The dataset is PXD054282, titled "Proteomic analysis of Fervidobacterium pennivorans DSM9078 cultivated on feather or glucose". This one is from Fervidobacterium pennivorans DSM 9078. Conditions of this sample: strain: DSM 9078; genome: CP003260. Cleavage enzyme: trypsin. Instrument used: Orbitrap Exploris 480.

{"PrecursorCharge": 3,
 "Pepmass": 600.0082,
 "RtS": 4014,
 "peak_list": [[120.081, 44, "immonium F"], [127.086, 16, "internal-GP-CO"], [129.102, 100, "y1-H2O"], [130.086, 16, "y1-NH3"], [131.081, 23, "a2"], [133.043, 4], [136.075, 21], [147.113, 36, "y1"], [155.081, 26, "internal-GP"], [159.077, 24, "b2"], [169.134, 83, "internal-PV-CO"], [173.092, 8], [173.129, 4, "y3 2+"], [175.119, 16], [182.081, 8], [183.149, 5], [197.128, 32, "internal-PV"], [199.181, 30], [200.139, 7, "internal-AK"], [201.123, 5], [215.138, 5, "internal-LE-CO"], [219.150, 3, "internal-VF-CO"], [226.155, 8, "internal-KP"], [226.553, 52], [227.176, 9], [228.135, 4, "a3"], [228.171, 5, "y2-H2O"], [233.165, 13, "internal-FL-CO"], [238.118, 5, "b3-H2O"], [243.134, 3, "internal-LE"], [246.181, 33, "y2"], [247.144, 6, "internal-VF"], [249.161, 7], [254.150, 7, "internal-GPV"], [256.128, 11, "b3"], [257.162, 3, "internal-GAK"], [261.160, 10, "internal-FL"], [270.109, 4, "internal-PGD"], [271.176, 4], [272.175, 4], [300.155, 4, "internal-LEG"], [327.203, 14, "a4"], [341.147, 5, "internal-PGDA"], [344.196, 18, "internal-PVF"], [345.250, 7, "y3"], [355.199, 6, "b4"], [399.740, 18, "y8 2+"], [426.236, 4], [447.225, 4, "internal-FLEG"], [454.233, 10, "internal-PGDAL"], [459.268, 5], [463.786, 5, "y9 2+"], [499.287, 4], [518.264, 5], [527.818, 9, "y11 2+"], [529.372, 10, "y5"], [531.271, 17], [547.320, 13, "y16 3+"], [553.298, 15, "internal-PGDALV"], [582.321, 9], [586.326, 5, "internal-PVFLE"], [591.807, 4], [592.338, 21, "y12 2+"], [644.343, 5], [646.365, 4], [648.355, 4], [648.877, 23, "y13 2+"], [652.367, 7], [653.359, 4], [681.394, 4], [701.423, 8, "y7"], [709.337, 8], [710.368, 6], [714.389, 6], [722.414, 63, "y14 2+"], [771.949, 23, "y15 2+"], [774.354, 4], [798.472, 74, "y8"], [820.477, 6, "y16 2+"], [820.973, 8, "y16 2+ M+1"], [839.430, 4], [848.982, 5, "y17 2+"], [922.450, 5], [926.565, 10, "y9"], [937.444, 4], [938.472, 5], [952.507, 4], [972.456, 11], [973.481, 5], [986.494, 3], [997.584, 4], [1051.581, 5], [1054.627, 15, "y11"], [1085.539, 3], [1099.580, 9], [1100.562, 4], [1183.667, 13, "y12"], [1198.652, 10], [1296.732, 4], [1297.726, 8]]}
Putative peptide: TGPVFLEGAKPGDALVVK
Probability: 99%
Other possibilities: none in contention
Modified residues: none
Elemental formula: C83H136N20O24
Theoretical neutral mass: 1797.0036 Da
Precursor error: -0.5 ppm
Share of listed intensity explained: 72%
Bond coverage: 14 of 17
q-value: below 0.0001
Protein match: Acetamidase/formamidase (Ferpe_0150, H9U9W0)
Species: Fervidobacterium pennivorans
Observed mass: 1797.003 Da
Specificity: one end was not made by the enzyme